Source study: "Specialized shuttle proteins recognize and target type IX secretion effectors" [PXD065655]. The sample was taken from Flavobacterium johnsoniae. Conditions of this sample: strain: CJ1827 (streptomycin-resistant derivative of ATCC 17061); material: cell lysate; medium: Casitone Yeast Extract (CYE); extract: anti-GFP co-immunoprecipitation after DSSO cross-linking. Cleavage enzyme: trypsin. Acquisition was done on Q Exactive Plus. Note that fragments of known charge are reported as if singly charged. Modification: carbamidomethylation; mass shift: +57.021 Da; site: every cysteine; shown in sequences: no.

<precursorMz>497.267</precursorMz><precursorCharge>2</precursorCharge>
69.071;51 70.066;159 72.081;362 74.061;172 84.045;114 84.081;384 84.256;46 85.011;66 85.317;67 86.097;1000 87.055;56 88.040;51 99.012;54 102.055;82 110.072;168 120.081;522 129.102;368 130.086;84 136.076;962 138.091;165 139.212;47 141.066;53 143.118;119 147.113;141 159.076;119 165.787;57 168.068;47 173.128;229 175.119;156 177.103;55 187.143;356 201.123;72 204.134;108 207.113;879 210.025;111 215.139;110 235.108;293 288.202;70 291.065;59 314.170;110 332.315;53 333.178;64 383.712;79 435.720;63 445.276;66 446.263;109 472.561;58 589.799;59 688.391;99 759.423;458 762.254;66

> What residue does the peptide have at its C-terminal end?
K (lysine).

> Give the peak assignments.
147.113: y(1)+, 204.134: y(2)+, 333.178: y(3)+, 446.263: y(4)+, 688.391: y(6)+, 759.423: y(7)+, 235.108: b(2)+, 129.102: y(1)-H2O+, 130.086: y(1)-NH3+, 207.113: a(2)+, 314.170: internal AEL, 84.045: Imm-E-H2O, 84.081: Imm-K-NH3, 86.097: Imm-L/I, 102.055: Imm-E, 136.076: Imm-Y

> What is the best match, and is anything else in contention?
{"AYAELLQ[Deamidated]GK": "99%"}

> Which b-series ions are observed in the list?
b2.

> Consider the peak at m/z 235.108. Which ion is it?
The peak at m/z 235.108 belongs to b(2)+, i.e. the first 2 residues (AY), charge 1+.

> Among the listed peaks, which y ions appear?
y1, y2, y3, y4, y6 and y7.

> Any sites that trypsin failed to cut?
No site was missed.